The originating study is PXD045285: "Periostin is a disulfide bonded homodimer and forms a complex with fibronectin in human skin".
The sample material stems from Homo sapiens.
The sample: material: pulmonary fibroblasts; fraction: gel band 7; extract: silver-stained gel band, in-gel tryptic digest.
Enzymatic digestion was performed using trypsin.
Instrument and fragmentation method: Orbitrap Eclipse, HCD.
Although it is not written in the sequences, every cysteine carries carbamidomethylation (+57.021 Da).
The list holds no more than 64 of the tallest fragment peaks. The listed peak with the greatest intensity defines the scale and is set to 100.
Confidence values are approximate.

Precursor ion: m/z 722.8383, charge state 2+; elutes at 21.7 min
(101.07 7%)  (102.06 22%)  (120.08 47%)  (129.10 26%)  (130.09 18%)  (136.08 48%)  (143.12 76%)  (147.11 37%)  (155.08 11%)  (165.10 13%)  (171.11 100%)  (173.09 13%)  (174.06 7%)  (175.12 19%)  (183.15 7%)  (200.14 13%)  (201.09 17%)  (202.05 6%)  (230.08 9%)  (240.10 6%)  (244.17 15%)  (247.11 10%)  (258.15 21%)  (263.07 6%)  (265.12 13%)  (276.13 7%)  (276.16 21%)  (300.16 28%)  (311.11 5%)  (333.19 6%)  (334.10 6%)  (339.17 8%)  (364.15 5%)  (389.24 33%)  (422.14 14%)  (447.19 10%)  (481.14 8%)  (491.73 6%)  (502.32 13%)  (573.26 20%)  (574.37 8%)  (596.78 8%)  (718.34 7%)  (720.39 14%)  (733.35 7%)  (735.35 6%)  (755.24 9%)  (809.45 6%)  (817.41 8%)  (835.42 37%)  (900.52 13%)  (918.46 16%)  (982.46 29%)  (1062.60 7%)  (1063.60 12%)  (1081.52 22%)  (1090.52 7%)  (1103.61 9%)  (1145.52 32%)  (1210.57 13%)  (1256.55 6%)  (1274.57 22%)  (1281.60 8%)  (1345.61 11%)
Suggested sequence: VAEYM[+15.9949]DW[+31.9898]ILEK
Confidence in the match: good
Formula: C65H97N13O22S | Calculated monoisotopic mass: 1443.6592 Da | Precursor mass error: +2.0 ppm | Explained intensity: 70% | Cleavages seen: 10 of 10 | Source protein: Plasma kallikrein (KLKB1, P03952) | Protein's organism: Homo sapiens | Observed mass: 1443.662 Da
Peak assignments: [(102.06, "E immonium"), (129.10, "y1-H2O+"), (130.09, "y1-NH3+"), (136.08, "Y immonium"), (143.12, "a2+"), (147.11, "y1+"), (171.11, "b2+"), (173.09, "int. AE-CO"), (201.09, "int. AE"), (258.15, "y2-H2O+"), (263.07, "int. M[+15.9949]D"), (276.16, "y2+"), (300.16, "b3+"), (311.11, "int. YM[+15.9949]"), (334.10, "int. DW[+31.9898]"), (364.15, "int. AEY"), (389.24, "y3+"), (447.19, "int. DW[+31.9898]I"), (481.14, "int. M[+15.9949]DW[+31.9898]"), (491.73, "y7++"), (502.32, "y4+"), (573.26, "y8++"), (720.39, "y5+"), (817.41, "y6-H2O+"), (835.42, "y6+"), (918.46, "y7-CH4SO+"), (982.46, "y7+"), (1081.52, "y8-CH4SO+"), (1145.52, "y8+"), (1210.57, "y9-CH4SO+"), (1256.55, "y9-H2O+"), (1274.57, "y9+"), (1281.60, "y10-CH4SO+"), (1345.61, "y10+")]